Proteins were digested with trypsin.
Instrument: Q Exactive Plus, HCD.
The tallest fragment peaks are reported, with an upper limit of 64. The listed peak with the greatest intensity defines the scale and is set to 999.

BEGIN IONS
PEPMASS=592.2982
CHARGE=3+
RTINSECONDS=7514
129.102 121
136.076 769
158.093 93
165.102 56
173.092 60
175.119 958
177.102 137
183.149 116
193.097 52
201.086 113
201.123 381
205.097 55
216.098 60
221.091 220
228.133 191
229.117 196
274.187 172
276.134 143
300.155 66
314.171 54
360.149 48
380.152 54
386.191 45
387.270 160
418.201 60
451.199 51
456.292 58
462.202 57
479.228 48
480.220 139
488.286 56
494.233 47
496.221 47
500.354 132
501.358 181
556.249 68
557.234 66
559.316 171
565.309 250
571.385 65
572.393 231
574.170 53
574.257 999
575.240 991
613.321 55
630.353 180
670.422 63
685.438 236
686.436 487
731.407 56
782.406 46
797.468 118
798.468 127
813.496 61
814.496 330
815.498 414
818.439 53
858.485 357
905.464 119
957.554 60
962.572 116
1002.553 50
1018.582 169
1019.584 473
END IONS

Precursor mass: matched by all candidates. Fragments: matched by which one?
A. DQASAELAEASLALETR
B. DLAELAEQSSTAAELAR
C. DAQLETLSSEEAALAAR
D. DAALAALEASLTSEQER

Option B: DLAELAEQSSTAAELAR.

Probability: 0.99
Peak identities:
ion	m/z
y1	175.119
a2	201.123
b2	229.117
y6	630.353
y5	559.316
y9	905.464
y1-NH3	158.093
b3	300.155
y7	731.407
y4	488.286
b6	613.321
internal LAE	314.171
y8	818.439